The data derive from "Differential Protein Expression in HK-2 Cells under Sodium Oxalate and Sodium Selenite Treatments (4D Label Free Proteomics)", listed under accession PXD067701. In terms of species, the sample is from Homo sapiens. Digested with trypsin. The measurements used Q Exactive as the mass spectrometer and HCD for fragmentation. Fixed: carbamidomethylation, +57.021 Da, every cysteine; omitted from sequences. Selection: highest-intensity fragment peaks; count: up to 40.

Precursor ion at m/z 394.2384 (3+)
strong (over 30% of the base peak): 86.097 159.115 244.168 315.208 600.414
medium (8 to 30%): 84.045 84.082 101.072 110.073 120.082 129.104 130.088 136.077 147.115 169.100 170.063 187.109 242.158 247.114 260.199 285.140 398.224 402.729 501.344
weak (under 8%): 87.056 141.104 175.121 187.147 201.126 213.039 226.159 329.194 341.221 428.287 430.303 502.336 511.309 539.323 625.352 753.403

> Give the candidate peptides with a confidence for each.
FHLLNQIAPK
Estimated confidence: 99%
Other possibilities: none close

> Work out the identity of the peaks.
147.12 [y1], 244.17 [y2], 315.21 [y3], 428.29 [y4], 285.14 [b2], 398.22 [b3], 511.31 [b4], 625.35 [b5], 129.10 [y1-H2O], 130.09 [y1-NH3], 226.16 [y2-H2O], 539.32 [y5-NH3], 141.10 [AP-CO internal], 169.10 [AP internal], 341.22 [LLN internal], 84.05 [immonium Q-NH3], 84.08 [immonium K-NH3], 86.10 [immonium L/I], 87.06 [immonium N], 101.07 [immonium Q], 110.07 [immonium H], 120.08 [immonium F]

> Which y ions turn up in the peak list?
y1, y2, y3 and y4.

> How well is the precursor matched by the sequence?
Expected m/z 394.2328; deviation +14.3 ppm.

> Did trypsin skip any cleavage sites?
It has none.